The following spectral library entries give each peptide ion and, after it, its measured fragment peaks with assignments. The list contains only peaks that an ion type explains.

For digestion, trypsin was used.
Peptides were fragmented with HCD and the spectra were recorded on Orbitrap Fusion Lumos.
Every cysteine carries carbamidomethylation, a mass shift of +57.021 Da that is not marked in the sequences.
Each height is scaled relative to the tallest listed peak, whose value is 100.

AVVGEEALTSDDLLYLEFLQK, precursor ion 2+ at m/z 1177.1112
171.113,26 <b(2)> / 258.145,18 <y(2)-NH3> / 286.140,18 <int VGE> / 387.150,50 <int GEEA> / 415.181,19 <int VGEE>
456.247,16 <b(5)> / 535.324,33 <y(4)> / 646.360,22 <y(5)-H2O> / 656.322,46 <b(7)> / 664.364,51 <y(5)>
777.448,59 <y(6)> / 940.519,21 <y(7)> / 1053.590,24 <y(8)> / 1396.718,25 <y(11)> / 1483.764,63 <y(12)>
1584.813,100 <y(13)> / 1697.896,34 <y(14)> / 1698.895,43 <y(14)+i> / 1768.938,27 <y(15)>
Assignment confidence: 99%

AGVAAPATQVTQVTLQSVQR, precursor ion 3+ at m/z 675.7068
169.097,6 <int AP> / 175.119,13 <y(1)> / 187.144,6 <int TL-CO> / 197.128,5 <int TL-H2O> / 200.139,8 <a(3)>
215.138,5 <int TL> / 228.134,26 <b(3)> / 230.113,11 <int TQ> / 240.134,3 <int AAP> / 242.149,4 <int LQ>
270.144,6 <int PAT> / 271.176,12 <a(4)> / 286.151,3 <y(2)-NH3> / 299.171,34 <b(4)> / 303.177,12 <y(2)>
311.171,4 <int AAPA> / 329.182,7 <int TQV> / 342.213,40 <a(5)> / 370.208,41 <b(5)> / 398.203,16 <int PATQ>
402.245,10 <y(3)> / 428.249,3 <int VTQV> / 430.231,3 <int TQVT> / 467.261,3 <b(6)> / 489.277,38 <y(4)>
497.271,19 <int PATQV> / 520.794,4 <y(9)-H2O(2+)> / 538.297,4 <b(7)> / 598.318,8 <int PATQVT> / 600.313,7 <y(5)-NH3>
617.335,60 <y(5)> / 639.346,9 <b(8)> / 730.419,40 <y(6)> / 767.404,10 <b(9)> / 814.446,4 <y(7)-NH3>
819.451,8 <y(15)-H2O(2+)> / 819.949,12 <y(15)-NH3(2+)> / 828.455,24 <y(15)(2+)> / 831.466,100 <y(7)> / 863.974,6 <y(16)(2+)>
866.470,9 <b(10)> / 930.534,48 <y(8)> / 949.507,4 <b(11)-H2O> / 967.517,6 <b(11)> / 1040.578,3 <y(9)-H2O>
1041.571,7 <y(9)-NH3> / 1058.592,26 <y(9)> / 1077.566,3 <b(12)-H2O> / 1095.576,9 <b(12)> / 1141.626,4 <y(10)-H2O>
1142.622,5 <y(10)-NH3> / 1159.640,45 <y(10)> / 1194.644,3 <b(13)> / 1241.677,3 <y(11)-NH3> / 1258.708,13 <y(11)>
1277.684,4 <b(14)-H2O> / 1386.765,5 <y(12)> / 1487.815,3 <y(13)>
Assignment confidence: 99%